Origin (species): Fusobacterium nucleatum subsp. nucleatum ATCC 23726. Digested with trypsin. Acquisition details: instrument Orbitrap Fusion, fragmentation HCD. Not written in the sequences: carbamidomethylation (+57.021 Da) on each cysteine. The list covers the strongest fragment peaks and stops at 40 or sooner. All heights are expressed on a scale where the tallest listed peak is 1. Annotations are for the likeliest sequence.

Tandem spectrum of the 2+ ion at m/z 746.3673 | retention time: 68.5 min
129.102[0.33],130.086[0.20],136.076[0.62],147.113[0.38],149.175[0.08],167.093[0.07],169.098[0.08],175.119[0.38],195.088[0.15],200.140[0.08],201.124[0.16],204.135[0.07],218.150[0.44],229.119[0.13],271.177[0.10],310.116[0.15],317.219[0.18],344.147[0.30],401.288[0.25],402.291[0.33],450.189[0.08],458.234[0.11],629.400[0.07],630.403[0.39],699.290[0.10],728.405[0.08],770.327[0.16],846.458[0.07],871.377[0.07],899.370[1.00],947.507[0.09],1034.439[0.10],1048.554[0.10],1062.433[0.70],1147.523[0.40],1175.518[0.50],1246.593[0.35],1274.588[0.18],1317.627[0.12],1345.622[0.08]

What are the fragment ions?
* 147.113 = y1 +K
* 218.150 = y2 +A
* 317.219 = y3 +V
* 699.290 = b6
* 770.327 = b7 +A
* 899.370 = b8 +E
* 450.189 = b8²⁺
* 1062.433 = b9 +Y
* 1175.518 = b10 +L
* 1274.588 = b11 +V
* 1345.622 = b12 +A
* 129.102 = y1-H2O
* 130.086 = y1-NH3
* 200.140 = y2-H2O
* 201.124 = y2-NH3
* 871.377 = a8
* 1034.439 = a9
* 1147.523 = a10
* 1246.593 = a11
* 1317.627 = a12
* 136.076 = imm Y

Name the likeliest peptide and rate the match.
- (pyro)-QMRENGAEYLVAK (prob. 0.99)

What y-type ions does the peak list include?
y1, y2 and y3.

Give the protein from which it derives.
Large ribosomal subunit protein uL10 (rplJ, Q8RHI4), residues 42 to 54.

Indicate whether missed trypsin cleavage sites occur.
The enzyme failed to cut after R3, giving a count of 1.